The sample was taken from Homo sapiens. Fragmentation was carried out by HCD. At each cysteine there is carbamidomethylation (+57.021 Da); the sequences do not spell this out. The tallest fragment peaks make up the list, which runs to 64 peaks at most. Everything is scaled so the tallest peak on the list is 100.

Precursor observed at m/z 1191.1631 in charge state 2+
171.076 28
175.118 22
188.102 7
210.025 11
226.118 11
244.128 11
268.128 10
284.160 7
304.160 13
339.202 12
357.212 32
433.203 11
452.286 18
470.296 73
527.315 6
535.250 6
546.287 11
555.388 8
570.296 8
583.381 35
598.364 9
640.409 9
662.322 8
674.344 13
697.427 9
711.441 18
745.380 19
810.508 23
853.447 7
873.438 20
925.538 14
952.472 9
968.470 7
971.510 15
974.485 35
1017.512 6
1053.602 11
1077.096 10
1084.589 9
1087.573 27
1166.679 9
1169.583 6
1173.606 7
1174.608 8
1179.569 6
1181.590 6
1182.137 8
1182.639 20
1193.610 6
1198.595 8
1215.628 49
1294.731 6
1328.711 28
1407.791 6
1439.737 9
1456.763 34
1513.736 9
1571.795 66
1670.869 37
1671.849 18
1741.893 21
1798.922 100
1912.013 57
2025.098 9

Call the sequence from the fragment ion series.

The precursor ion (m/z 1191.1631, charge 2+) has a neutral mass of 2380.312 Da.

For the y series, read from the C-terminus and start from water plus a proton (19.018):
y1 175.118: +156.100 = R
y2 304.160: +129.042 = E
y3 433.203: +129.043 = E
y4 546.287: +113.084 = L/I
y5 674.344: +128.057 = Q
y6 745.380: +71.036 = A
y7 873.438: +128.058 = Q
y8 974.485: +101.047 = T
y9 1087.573: +113.088 = L/I
y10 1215.628: +128.055 = Q
y11 1328.711: +113.083 = L/I
y12 1456.763: +128.052 = Q
y13 1571.795: +115.032 = D
y14 1670.869: +99.074 = V
y15 1741.893: +71.024 = A
y16 1798.922: +57.029 = G
y17 1912.013: +113.091 = L/I
y18 2025.098: +113.085 = L/I
From the end of the y ladder to the whole peptide (MH+): 356.22 = a gap that this step does not resolve

Stepping through the b ions from the N-terminus, beginning from a proton (1.007):
b ion 357.212: +356.205 = a gap that this step does not resolve
b ion 470.296: +113.084 = L/I
b ion 583.381: +113.085 = L/I
b ion 640.409: +57.028 = G
b ion 711.441: +71.032 = A
b ion 810.508: +99.067 = V
b ion 925.538: +115.030 = D
b ion 1053.602: +128.064 = Q
b ion 1166.679: +113.077 = L/I
b ion 1294.731: +128.052 = Q

These singly charged ions give only part of the sequence: [356.205 Da]LLGAVDQLQLTQAQLEER. Leu and Ile weigh the same, so both are written L.

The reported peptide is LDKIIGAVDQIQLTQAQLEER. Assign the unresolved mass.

356.205: LDK, 356.206 by calculation
The peptide's calculated mass is 2380.296 Da.

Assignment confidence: highly likely, 90%
Assigned peaks: 175.118 (y(1)), 244.128 (DK internal), 304.160 (y(2)), 339.202 (b(3)-H2O), 357.212 (b(3)), 433.203 (y(3)), 452.286 (b(4)-H2O), 470.296 (b(4)), 546.287 (y(4)), 555.388 (a(5)), 583.381 (b(5)), 640.409 (b(6)), 674.344 (y(5)), 711.441 (b(7)), 745.380 (y(6)), 810.508 (b(8)), 873.438 (y(7)), 925.538 (b(9)), 974.485 (y(8)), 1053.602 (b(10)), 1077.096 (y(19)^2), 1087.573 (y(9)), 1166.679 (b(11)), 1182.137 (precursor-H2O^2), 1182.639 (precursor-NH3^2), 1198.595 (y(10)-NH3), 1215.628 (y(10)), 1294.731 (b(12)), 1328.711 (y(11)), 1439.737 (y(12)-NH3), 1456.763 (y(12)), 1571.795 (y(13)), 1670.869 (y(14)), 1741.893 (y(15)), 1798.922 (y(16)), 1912.013 (y(17)), 2025.098 (y(18))